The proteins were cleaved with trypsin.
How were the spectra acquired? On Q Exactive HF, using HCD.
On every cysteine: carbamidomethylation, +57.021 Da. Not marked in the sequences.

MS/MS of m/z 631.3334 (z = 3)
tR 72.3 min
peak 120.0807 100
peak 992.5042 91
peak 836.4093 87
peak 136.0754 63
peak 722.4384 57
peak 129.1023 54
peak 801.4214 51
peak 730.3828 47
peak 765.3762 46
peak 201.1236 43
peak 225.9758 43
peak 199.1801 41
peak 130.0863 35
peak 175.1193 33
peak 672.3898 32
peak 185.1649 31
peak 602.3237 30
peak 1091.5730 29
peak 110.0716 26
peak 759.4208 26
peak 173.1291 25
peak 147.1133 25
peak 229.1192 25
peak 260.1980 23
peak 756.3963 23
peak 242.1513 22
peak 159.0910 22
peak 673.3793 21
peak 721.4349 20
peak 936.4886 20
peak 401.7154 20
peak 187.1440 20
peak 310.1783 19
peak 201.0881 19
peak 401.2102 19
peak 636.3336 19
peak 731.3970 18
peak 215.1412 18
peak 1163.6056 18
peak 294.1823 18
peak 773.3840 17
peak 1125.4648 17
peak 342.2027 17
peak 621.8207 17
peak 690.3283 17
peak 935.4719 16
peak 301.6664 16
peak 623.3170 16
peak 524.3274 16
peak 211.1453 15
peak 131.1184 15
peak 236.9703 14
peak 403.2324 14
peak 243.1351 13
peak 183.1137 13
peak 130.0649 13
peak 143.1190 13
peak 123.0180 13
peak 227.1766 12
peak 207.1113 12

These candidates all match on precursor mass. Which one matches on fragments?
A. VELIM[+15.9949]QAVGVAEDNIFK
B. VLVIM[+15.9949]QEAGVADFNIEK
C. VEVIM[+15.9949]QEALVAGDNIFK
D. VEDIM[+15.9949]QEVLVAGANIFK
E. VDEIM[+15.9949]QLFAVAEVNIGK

A
b and y ions that find a matching peak: 13 for A, 5 for B, 4 for C, 3 for D and 1 for E.

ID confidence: high
Assignments: y_1 (147.11), y_2 (294.18), y_5 (636.33), y_6 (765.38), y_7 (836.41), y_8 (935.47), y_9 (992.50), y_10 (1091.57), b_2 (229.12), b_3 (342.20), b_5 (602.32), b_6 (730.38), b_7 (801.42), y_1-H2O (129.10), y_1-NH3 (130.09), a_2 (201.12), internal LI-CO (199.18), internal AE (201.09), internal EL-CO (215.14), internal LI (227.18), internal EL (243.14), F immonium (120.08)